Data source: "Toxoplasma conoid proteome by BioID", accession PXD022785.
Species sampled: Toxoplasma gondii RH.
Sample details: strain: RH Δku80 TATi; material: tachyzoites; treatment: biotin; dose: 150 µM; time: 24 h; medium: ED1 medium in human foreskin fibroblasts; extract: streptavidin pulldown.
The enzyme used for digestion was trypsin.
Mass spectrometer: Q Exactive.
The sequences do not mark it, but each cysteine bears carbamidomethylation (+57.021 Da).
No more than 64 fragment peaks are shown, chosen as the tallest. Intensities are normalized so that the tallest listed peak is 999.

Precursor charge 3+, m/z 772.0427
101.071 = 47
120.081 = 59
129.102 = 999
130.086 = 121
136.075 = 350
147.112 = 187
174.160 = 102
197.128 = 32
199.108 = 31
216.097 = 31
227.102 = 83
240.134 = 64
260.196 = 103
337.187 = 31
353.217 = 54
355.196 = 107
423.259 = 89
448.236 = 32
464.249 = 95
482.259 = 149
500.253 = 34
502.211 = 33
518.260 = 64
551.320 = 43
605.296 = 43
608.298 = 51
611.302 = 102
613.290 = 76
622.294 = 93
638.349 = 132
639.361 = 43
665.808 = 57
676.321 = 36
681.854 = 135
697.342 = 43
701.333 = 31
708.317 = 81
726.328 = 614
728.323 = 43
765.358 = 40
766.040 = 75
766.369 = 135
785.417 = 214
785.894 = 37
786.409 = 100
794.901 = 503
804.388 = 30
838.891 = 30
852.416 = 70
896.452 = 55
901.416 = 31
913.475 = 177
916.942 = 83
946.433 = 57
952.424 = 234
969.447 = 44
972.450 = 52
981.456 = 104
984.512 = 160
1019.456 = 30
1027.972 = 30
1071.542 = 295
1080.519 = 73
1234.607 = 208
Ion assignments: [(147.112, "y1"), (260.196, "y2"), (423.259, "y3"), (551.320, "y4"), (638.349, "y5"), (785.417, "y6"), (913.475, "y7"), (984.512, "y8"), (1071.542, "y9"), (1234.607, "y10"), (681.854, "y11++"), (794.901, "y13++"), (852.416, "y14++"), (916.942, "y15++"), (981.456, "y16++"), (697.342, "y17+++"), (353.217, "b3"), (482.259, "b4"), (611.302, "b5"), (726.328, "b6"), (952.424, "b8"), (1080.519, "b9"), (622.294, "b10++"), (665.808, "b11++"), (701.333, "b12++"), (765.358, "b13++"), (838.891, "b14++"), (946.433, "b16++"), (1027.972, "b17++"), (129.102, "y1-H2O"), (130.086, "y1-NH3"), (896.452, "y7-NH3"), (448.236, "y7-H2O++"), (785.894, "y13-H2O++"), (972.450, "y16-H2O++"), (464.249, "b4-H2O"), (708.317, "b6-H2O"), (613.290, "b10-H2O++"), (1019.456, "b17-NH3++"), (197.128, "a2"), (766.040, "precursor-H2O+++"), (766.369, "precursor-NH3+++"), (199.108, "int. PE-CO"), (216.097, "int. SQ"), (227.102, "int. PE"), (337.187, "int. PEK-H2O"), (355.196, "int. PEK"), (502.211, "int. KEED"), (518.260, "int. PEKY"), (605.296, "int. PEKYS"), (101.071, "imm(Q)"), (120.081, "imm(F)"), (136.075, "imm(Y)")]
Suggested sequence: [-17.0265]-QLKEEDPEKYSAQFSQYIK
Match probability: 0.99
Other contenders: none close
Modified residues: cyclisation to pyroglutamate on the N-terminus | Monoisotopic mass: 2313.1165 Da | Mass error: -4.4 ppm | Bond coverage: 16 of 18 | Protein match: Ribosomal protein L5, putative (BN1205_011140, B9PV52) | Residues: 213-231 | Neutral mass: 2313.106 Da | Residues the ladder does not order: Q1-L2, P7-E8